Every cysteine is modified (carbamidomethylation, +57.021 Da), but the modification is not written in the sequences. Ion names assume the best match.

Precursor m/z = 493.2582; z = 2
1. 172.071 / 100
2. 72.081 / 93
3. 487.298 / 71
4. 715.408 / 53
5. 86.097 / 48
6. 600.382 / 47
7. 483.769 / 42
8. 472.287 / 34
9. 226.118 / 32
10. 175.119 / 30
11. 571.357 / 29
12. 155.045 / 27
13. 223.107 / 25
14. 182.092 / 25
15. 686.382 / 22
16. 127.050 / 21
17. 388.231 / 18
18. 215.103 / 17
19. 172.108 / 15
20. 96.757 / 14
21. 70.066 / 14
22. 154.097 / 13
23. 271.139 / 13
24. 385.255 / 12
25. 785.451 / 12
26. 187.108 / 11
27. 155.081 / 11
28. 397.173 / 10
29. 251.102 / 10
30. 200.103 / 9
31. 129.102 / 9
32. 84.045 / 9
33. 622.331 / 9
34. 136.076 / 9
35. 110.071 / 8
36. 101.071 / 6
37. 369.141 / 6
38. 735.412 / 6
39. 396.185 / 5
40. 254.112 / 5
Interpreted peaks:
ion	m/z
y1	175.119
y5	622.331
y6	735.412
b2	251.102
a2	223.107
imm. V	72.081
imm. L/I	86.097
imm. Y	136.076
ID: SYLYNVAR (confidence 90%)
Modified residues: none | Monoisotopic mass: 984.5029 Da | Error: -1.0 ppm | Matched intensity: 24% | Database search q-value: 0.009 | From protein: Isovaleryl-CoA dehydrogenase, mitochondrial (TRIADDRAFT_27663, B3S1J5) | Protein positions: 337-344 | Neutral mass: 984.502 Da | Order not shown by the fragments: S1-Y2, Y4-A7
Another precursor seems to contribute: GNVDIVNVR [z=2] - b2 172.071, b3 271.139, y3 388.231, y4 487.298, y5 600.382, y6 715.408

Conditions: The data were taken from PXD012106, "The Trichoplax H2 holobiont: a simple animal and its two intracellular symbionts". The sample under study is from Trichoplax sp. H2. Experimental condition: material: whole animals. Proteins were proteolysed with trypsin. Acquisition details: instrument Q Exactive, fragmentation HCD.